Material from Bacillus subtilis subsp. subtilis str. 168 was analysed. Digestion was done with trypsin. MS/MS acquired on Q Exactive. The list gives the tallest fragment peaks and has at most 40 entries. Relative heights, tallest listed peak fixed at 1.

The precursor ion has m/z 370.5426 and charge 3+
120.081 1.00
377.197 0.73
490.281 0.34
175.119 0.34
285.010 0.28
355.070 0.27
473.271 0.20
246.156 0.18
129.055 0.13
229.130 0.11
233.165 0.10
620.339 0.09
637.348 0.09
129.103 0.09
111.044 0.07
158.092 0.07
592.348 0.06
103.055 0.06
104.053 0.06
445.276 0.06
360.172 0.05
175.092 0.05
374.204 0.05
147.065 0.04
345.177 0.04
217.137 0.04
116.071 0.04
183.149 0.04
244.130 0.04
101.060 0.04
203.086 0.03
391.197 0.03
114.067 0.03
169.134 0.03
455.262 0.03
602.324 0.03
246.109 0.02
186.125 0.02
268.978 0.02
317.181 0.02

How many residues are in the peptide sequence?
It has 10 residues.

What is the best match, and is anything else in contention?
KTSGVFIMAR
ID confidence: 0.99

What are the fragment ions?
120.081 = F immonium; 377.197 = y(3); 490.281 = y(4); 175.119 = y(1); 473.271 = b(5); 246.156 = y(2); 229.130 = y(2)-17; 620.339 = b(6); 637.348 = y(5); 158.092 = y(1)-17; 592.348 = a(6); 104.053 = M immonium; 445.276 = a(5); 360.172 = y(3)-17; 374.204 = b(4); 345.177 = int. TSGV; 244.130 = int. SGV; 203.086 = int. MA; 391.197 = int. SGVF; 455.262 = b(5)-18; 602.324 = b(6)-18; 246.109 = int. TSG; 317.181 = b(3)

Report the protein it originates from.
Phosphate acetyltransferase (pta, P39646), residues 148 to 157.

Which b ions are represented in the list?
b3, b4, b5 and b6.

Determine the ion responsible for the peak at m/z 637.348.
At m/z 637.348: y(5), corresponding to the last 5 residues (FIMAR), charge 1+.

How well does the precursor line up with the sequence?
The calculated m/z is 370.5427, so the error is -0.3 ppm.